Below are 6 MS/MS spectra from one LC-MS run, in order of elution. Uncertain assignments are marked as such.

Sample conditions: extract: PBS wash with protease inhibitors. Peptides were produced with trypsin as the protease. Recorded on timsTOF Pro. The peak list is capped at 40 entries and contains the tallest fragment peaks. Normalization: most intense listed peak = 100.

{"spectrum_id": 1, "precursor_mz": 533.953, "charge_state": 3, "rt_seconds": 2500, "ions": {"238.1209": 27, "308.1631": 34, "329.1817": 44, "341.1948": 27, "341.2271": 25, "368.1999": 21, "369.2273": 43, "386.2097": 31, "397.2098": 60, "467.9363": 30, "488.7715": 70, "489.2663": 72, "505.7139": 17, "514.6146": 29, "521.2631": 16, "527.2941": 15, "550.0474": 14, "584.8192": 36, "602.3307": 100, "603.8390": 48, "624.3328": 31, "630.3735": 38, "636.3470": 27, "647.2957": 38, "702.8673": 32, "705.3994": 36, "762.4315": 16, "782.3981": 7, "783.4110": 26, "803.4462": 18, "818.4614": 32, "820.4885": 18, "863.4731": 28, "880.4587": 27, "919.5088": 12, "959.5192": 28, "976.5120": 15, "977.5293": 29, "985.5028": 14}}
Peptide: [Gln->pyro-Glu]-QATINIGTIGHVAHGK
Est. probability: 50%
What each peak is: 602.3307 y12++; 488.7715 y10++; 397.2098 b4; 329.1817 int. TIN; 818.4614 y8; 624.3328 b6; 959.5192 y10-NH3; 341.1948 y3; 919.5088 y9; 782.3981 b8

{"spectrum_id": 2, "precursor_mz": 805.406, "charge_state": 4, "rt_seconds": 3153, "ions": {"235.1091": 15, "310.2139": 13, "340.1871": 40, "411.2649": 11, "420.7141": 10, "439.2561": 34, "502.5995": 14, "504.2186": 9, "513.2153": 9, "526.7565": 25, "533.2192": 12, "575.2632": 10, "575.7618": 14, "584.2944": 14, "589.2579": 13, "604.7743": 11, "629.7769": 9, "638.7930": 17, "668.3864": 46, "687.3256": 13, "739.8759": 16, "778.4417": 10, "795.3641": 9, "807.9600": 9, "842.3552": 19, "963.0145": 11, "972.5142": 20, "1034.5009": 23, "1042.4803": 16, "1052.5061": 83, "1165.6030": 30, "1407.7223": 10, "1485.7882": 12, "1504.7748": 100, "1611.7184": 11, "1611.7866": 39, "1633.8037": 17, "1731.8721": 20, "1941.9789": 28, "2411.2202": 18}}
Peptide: YASIC[Carbamidomethyl]QM[Oxidation]HGIVPIVEPEILPDGDHDLKR
Est. probability: 90%
Theoretical neutral mass: 3217.5900 Da
What each peak is: 1504.7748 y13; 1052.5061 y9; 668.3864 y5; 340.1871 int. PEI; 439.2561 int. PIVE; 1165.6030 y10; 526.7565 y9++; 1034.5009 y9-H2O; 1633.8037 y14; 638.7930 b11++; 235.1091 b2; 687.3256 b12++; 589.2579 b10++; 310.2139 int. IVP; 963.0145 y17-H2O++; 420.7141 y7++; 1407.7223 y12; 629.7769 b11-H2O++

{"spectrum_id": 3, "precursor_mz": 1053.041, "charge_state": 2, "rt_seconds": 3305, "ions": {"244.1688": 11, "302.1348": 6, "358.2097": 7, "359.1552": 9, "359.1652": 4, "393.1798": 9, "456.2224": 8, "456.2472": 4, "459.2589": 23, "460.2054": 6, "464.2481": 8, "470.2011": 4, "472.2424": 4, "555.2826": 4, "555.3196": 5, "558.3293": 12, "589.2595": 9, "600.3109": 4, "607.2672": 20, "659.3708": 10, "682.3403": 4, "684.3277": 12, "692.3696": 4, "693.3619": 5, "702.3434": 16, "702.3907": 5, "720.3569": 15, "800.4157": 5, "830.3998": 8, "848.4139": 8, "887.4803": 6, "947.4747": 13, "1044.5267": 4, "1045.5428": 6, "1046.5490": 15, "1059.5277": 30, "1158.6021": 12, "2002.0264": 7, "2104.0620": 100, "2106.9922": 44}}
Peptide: FTGSVDIQVVGDDLTVTNPK
Est. probability: 99%
Theoretical neutral mass: 2104.0688 Da
What each peak is: 1059.5277 y10; 459.2589 y4; 607.2672 b6; 702.3434 b7-H2O; 1046.5490 b10; 720.3569 b7; 947.4747 b9; 558.3293 y5; 1158.6021 y11; 244.1688 y2; 659.3708 y6; 393.1798 b4; 589.2595 b6-H2O; 359.1552 int. GSVD; 830.3998 b8-H2O; 848.4139 b8; 358.2097 y3; 302.1348 int. SVD; 887.4803 y8; 693.3619 y13++; 456.2472 int. VDIQ; 1044.5267 prec-NH3++

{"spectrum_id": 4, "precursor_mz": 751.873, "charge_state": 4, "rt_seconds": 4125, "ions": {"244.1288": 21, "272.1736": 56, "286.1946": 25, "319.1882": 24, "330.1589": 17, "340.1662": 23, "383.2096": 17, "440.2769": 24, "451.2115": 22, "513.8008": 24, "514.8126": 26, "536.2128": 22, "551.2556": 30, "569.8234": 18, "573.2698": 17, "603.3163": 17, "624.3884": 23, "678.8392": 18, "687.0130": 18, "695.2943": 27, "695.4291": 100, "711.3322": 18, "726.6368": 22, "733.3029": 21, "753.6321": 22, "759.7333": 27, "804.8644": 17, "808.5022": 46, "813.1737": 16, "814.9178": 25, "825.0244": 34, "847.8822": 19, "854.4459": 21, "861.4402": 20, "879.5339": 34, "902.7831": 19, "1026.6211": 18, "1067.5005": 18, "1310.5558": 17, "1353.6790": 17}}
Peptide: IWTLADVDKDGYLDDEEFALANHLIK
Est. probability: 60%
What each peak is: 695.4291 y6; 272.1736 a2; 808.5022 y7; 879.5339 y8; 440.2769 y8++; 513.8008 y9++; 624.3884 y5; 569.8234 y10-NH3++; 1026.6211 y9; 383.2096 b3-H2O

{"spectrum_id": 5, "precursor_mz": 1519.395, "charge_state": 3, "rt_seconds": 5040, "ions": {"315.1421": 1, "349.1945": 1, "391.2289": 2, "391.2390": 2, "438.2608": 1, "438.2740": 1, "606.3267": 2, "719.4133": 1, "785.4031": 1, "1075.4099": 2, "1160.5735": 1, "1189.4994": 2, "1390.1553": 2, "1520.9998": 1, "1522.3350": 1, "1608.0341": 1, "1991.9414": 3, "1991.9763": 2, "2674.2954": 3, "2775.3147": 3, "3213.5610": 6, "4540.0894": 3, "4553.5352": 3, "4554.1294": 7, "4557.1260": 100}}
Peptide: EAMQQADDWLGVPQVITPEEIVDPNVDEHSVMTYLSQFPK
Est. probability: 60%
What each peak is: 1991.9414 y17; 2775.3147 y24; 2674.2954 y23; 606.3267 y5; 1075.4099 b9; 391.2390 y3; 719.4133 y6

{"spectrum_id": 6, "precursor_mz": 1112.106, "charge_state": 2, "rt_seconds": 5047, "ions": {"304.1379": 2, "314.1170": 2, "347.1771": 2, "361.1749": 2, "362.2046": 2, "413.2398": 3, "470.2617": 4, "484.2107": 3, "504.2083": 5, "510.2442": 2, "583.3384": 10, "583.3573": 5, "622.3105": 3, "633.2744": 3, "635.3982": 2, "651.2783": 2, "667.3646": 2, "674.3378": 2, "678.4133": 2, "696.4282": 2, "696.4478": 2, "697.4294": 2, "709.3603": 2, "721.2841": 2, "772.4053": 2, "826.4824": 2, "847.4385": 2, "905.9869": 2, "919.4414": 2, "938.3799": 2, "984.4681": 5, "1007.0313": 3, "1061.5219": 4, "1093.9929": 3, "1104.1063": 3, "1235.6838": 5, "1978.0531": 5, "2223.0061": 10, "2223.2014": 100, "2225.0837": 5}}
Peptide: IPTTGIIEYPFDLQSIIFR
Est. probability: 90%
Theoretical neutral mass: 2222.1987 Da
What each peak is: 2223.2014 prec; 583.3384 b6; 1235.6838 y10; 470.2617 b5; 413.2398 b4; 1007.0313 y17++; 696.4282 b7; 678.4133 b7-H2O; 635.3982 y5; 905.9869 y15++